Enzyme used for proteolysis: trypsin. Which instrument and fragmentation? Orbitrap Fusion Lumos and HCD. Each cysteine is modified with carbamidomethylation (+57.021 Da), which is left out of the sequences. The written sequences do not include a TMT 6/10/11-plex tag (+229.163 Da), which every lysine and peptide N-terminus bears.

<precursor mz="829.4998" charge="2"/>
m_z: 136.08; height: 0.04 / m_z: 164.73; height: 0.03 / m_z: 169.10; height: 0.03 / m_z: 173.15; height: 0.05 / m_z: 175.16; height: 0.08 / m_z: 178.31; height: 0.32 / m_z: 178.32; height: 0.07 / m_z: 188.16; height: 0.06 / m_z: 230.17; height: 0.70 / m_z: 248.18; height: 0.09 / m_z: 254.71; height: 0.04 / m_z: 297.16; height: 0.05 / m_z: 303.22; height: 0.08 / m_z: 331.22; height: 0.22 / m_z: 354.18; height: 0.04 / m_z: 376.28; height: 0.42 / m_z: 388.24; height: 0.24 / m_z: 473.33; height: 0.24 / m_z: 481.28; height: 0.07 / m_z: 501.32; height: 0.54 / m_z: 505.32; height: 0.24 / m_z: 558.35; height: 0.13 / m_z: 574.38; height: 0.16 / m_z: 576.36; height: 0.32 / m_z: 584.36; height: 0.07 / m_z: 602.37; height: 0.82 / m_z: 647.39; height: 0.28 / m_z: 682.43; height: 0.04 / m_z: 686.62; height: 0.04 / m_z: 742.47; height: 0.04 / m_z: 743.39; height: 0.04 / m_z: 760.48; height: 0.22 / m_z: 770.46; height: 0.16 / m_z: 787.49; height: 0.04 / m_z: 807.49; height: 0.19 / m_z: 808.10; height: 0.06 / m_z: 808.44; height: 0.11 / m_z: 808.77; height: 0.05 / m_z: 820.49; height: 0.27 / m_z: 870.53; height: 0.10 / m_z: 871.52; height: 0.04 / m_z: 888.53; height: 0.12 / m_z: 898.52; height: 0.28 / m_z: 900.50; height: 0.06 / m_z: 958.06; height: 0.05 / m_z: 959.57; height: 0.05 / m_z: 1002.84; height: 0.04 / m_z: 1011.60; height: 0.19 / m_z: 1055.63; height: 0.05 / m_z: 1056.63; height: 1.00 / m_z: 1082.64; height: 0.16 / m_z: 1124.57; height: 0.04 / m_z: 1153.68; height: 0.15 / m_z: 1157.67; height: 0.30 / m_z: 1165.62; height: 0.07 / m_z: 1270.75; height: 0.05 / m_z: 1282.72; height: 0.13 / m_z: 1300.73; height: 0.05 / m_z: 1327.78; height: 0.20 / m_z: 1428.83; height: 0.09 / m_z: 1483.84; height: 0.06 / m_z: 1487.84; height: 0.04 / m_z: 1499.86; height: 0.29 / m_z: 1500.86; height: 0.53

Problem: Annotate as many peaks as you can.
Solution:
- 376.28: y1 +K
- 505.32: y2 +E
- 576.36: y3 +A
- 647.39: y4 +A
- 760.48: y5 +L
- 888.53: y6 +Q
- 959.57: y7 +A
- 1056.63: y8 +P
- 1157.67: y9 +T
- 1327.78: y11 +GL
- 331.22: b1 +T
- 388.24: b2 +G
- 501.32: b3 +L
- 602.37: b4 +T
- 770.46: b6 +PA
- 898.52: b7 +Q
- 1011.60: b8 +L
- 1082.64: b9 +A
- 1153.68: b10 +A
- 1282.72: b11 +E
- 558.35: y3-H2O
- 742.47: y5-H2O
- 870.53: y6-H2O
- 584.36: b4-H2O
- 303.22: a1
- 473.33: a3
- 574.38: a4
- 820.49: parent-H2O^2+
- 169.10: int PA
- 297.16: int PAQ
- 481.28: int PAQLA
- 230.17: cleaved tag

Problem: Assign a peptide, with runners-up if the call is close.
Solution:
  TGLTPAQLAAEK (99%)